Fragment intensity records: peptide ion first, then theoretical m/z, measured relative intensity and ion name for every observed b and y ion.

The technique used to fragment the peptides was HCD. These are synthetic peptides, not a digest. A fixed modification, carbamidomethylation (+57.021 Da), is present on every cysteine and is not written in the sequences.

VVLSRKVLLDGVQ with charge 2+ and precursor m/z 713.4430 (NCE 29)
147.08 47 y1
199.14 100 b2
246.14 7 y2
303.17 5 y3
312.23 14 b3
391.77 3 b7++
399.26 2 b4
418.19 8 y4
448.31 6 b8++
504.85 12 b9++
531.28 6 y5
555.36 13 b5
557.83 2 y10++
562.36 89 b10++
590.87 39 b11++
614.37 13 y11++
640.41 56 b12++
644.36 7 y6
663.91 6 y12++
683.46 18 b6
782.52 41 b7
871.52 2 y8
895.61 35 b8
1008.69 37 b9
1114.66 7 y10
1123.72 25 b10
1180.74 20 b11
1227.74 16 y11
1279.81 17 b12

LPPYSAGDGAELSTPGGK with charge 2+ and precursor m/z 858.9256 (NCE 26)
147.11 1 y1
204.13 1 y2
211.14 16 b2
308.20 2 b3
358.21 17 y4
459.26 2 y5
471.26 3 b4
546.29 3 y6
558.29 2 b5
629.33 3 b6
659.37 2 y7
686.35 1 b7
705.33 1 y15++
753.86 17 y16++
788.41 2 y8
801.38 3 b8
802.38 100 y17++
916.47 8 y10
929.44 1 b10
1031.50 2 y11
1058.48 2 b11
1088.52 8 y12
1159.56 6 y13
1171.56 1 b12
1246.59 7 y14
1359.64 2 b14
1409.65 3 y15
1506.71 32 y16

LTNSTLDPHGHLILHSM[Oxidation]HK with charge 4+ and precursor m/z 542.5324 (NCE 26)
147.11 13 y1
215.14 31 b2
474.92 100 y12+++
518.24 5 y4
584.64 8 y15+++
594.82 15 y10++
613.65 23 y16+++
630.35 21 b6
651.66 57 y17+++
663.35 8 y11++
674.34 8 b18+++
685.35 17 y18+++
711.87 57 y12++
745.37 8 b7
769.39 20 y13++
825.93 7 y14++
876.45 25 y15++
919.97 13 y16++

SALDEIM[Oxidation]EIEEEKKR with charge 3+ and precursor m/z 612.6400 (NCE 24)
159.08 30 b2
175.12 2 y1
216.16 1 y3++
272.16 9 b3
280.68 1 y4++
303.21 1 y2
345.20 1 y5++
387.19 4 b4
409.72 1 y6++
431.31 1 y3
466.26 1 y7++
516.23 2 b5
530.79 2 y8++
560.35 1 y4
604.30 13 y9++
629.31 1 b6
660.85 19 y10++
689.39 1 y5
725.37 28 y11++
776.35 1 b7
782.88 100 y12++
818.44 2 y6
831.40 1 b14++
839.42 90 y13++
874.94 4 y14++
905.39 1 b8
931.52 1 y7
1018.48 1 b9
1060.56 1 y8
1207.60 1 y9

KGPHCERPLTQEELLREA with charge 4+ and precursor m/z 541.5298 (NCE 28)
210.62 4 b4++
244.65 3 y4++
301.19 13 y5++
375.20 30 y3
392.87 7 b10+++
420.24 11 b4
435.56 21 b11+++
478.57 31 b12+++
488.28 100 y4
521.58 11 b13+++
538.28 14 b9++
588.80 53 b10++
601.37 95 y5
649.01 4 b16+++
652.83 81 b11++
679.01 8 y17+++
692.02 7 b17+++
717.35 92 b12++
730.41 49 y6
781.87 70 b13++
838.41 13 b14++
859.45 23 y7
872.44 5 y14++

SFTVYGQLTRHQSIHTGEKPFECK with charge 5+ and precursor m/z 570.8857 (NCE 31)
147.11 12 y1
235.11 33 b2
292.13 2 y4++
307.14 22 y2
336.16 12 b3
340.66 14 y5++
411.53 3 y10+++
436.19 3 y3
540.28 3 b14+++
548.26 10 y9++
583.25 4 y4
616.79 11 y10++
652.32 11 y16+++
673.33 3 y11++
680.31 21 y5
690.02 15 y17+++
716.85 5 y12++
732.70 8 y18+++
751.71 57 y19+++
806.07 100 y20+++
808.40 5 y6
839.09 7 y21+++
994.47 6 y8
1095.51 6 y9

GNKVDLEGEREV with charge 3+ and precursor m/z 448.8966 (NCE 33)
118.09 3 y1
172.07 2 b2
257.63 1 b5++
295.15 2 y5++
399.24 6 b4
403.23 12 y3
514.26 31 b5
532.27 7 y4
587.31 1 y10++
589.29 100 y5
627.35 13 b6
718.34 26 y6
831.42 2 y7
946.45 4 y8
1045.52 1 y9

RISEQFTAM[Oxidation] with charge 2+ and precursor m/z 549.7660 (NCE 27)
166.05 100 y1
237.09 63 y2
270.19 2 b2
307.67 4 b5++
338.14 16 y3
357.22 3 b3
431.72 8 b7++
485.21 8 y4
486.27 9 b4
613.27 2 y5
614.33 27 b5
742.31 1 y6
761.39 41 b6
862.44 59 b7
933.48 82 b8

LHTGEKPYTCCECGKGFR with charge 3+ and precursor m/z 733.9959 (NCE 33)
175.12 17 y1
251.15 100 b2
352.20 10 b3
379.21 16 y3
564.33 16 y5
587.23 7 y9++
637.76 9 y10++
719.29 10 y11++
724.36 21 y6
767.82 36 y12++
831.86 15 y13++
853.40 15 y7
924.89 20 y15++
975.42 41 y16++
1013.43 18 y8
1013.43 18 b17++
1173.46 19 y9
1274.51 19 y10
1437.57 11 y11
1534.62 57 y12

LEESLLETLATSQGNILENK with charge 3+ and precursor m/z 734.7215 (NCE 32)
147.11 50 y1
243.13 95 b2
261.16 97 y2
390.20 45 y3
458.25 15 y8++
459.21 29 b4
501.76 5 y9++
503.28 74 y4
552.29 5 y10++
572.29 48 b5
616.37 16 y5
685.38 26 b6
730.41 12 y6
787.43 100 y7
814.42 21 b7
915.47 53 b8
915.49 53 y8
1002.52 58 y9
1103.57 60 y10
1174.61 35 y11
1388.74 7 y13

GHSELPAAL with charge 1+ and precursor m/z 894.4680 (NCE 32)
195.09 56 b2
203.14 2 y2
274.18 2 y3
282.12 26 b3
371.23 33 y4
411.16 100 b4
484.31 9 y5
524.25 94 b5
621.30 5 b6
692.34 9 b7
763.37 14 b8
837.45 1 y8

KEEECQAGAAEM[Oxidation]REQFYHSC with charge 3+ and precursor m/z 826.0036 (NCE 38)
179.05 92 y1
258.14 27 b2
266.08 100 y2
338.63 3 b5++
387.19 21 b3
403.14 96 y3
516.23 21 b4
566.20 18 y4
676.26 13 b5
713.27 8 y5
804.32 17 b6
818.34 6 b14++
841.33 3 y6
875.36 8 b7
882.37 10 b15++
932.38 8 b8
955.90 4 b16++
970.37 4 y7
1003.41 8 b9
1037.44 5 b17++
1074.45 7 b10
1126.47 6 y8
1203.49 4 b11